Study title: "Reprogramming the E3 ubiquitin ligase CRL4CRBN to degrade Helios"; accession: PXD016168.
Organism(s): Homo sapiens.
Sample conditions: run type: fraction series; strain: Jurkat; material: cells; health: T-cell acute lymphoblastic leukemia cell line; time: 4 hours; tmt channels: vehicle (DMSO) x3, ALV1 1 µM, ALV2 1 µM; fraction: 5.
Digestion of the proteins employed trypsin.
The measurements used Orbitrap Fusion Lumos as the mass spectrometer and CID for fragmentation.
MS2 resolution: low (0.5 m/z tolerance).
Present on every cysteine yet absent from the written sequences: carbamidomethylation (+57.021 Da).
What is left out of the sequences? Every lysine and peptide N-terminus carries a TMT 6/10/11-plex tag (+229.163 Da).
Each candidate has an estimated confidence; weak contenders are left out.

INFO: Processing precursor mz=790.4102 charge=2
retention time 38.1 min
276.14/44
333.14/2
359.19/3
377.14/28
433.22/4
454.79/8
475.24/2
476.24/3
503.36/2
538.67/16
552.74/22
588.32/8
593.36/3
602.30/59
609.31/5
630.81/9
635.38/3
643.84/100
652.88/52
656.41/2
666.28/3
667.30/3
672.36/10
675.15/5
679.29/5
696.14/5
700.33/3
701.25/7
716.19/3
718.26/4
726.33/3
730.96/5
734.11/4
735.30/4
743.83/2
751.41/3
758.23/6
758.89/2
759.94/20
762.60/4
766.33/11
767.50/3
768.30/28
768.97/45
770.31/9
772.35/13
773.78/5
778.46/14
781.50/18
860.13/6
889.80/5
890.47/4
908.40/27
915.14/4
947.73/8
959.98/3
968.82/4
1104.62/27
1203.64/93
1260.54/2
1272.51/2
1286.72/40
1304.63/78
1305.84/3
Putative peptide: ELHGQNPVVTPC (99%)
Elemental formula: C65[13C]4H111N18[15N]O21S
Theoretical neutral mass: 1578.8027 Da
Bond coverage: 7 of 11
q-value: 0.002
Protein match: Cleavage and polyadenylation specificity factor subunit 6 (CPSF6, Q16630)
Protein's organism: Homo sapiens
Neutral mass: 1578.806 Da
Cleavage: one end was not made by the enzyme
Order taken from the database: L2-H3, Q5-N6, P7-V8, P11-C12
Peak assignments: 276.14 [y2]; 377.14 [y3]; 476.24 [y4]; 672.36 [y6]; 359.19 [b1]; 609.31 [b3]; 666.28 [b4]; 908.40 [b6]; 454.79 [b6(2+)]; 1104.62 [b8]; 552.74 [b8(2+)]; 1203.64 [b9]; 1304.63 [b10]; 652.88 [b10(2+)]; 768.30 [y7-H2O]; 890.47 [b6-H2O]; 1286.72 [b10-H2O]; 766.33 [a5]; 602.30 [b9(2+) or y11-H2O(2+)]; 781.50 [precursor-H2O(2+)]